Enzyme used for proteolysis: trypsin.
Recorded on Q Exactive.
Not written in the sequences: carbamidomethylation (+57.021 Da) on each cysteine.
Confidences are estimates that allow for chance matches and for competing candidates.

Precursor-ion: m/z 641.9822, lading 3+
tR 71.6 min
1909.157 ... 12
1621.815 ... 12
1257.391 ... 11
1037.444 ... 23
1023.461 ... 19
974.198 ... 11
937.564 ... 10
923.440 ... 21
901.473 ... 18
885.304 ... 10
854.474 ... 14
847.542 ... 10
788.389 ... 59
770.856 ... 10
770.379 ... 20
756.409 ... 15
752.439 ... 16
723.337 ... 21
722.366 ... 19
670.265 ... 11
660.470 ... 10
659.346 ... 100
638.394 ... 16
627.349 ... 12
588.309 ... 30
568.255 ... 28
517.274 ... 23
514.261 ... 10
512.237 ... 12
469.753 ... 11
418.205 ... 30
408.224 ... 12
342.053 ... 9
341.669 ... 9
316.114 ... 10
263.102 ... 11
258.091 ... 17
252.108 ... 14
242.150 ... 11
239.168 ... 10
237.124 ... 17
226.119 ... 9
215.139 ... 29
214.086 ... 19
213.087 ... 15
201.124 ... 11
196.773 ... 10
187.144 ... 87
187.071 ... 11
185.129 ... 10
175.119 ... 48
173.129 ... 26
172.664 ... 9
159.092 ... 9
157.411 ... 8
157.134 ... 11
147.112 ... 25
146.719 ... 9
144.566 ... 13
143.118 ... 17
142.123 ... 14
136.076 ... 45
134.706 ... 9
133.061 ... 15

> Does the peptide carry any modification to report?
None.

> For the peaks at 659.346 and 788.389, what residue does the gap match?
Gap 129.043: glutamate (E), residue mass 129.043.

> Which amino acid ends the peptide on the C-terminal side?
Arginine, written R.

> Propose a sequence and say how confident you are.
  TLEQHNWNIEAAVQDR - firm, 99%

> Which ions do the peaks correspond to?
175.119: y_1, 418.205: y_3, 517.274: y_4, 588.309: y_5, 659.346: y_6, 788.389: y_7, 901.473: y_8, 215.139: b_2, 723.337: b_6, 1023.461: b_8, 512.237: b_8^2, 770.379: y_7-H2O, 187.144: a_2, 242.150: AAV internal, 252.108: HN internal, 159.092: immonium W

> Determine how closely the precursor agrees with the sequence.
Referenced to the computed m/z of 641.9818, the error is +0.7 ppm.

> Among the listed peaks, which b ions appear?
b2, b6 and b8.

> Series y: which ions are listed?
y1, y3, y4, y5, y6, y7 and y8.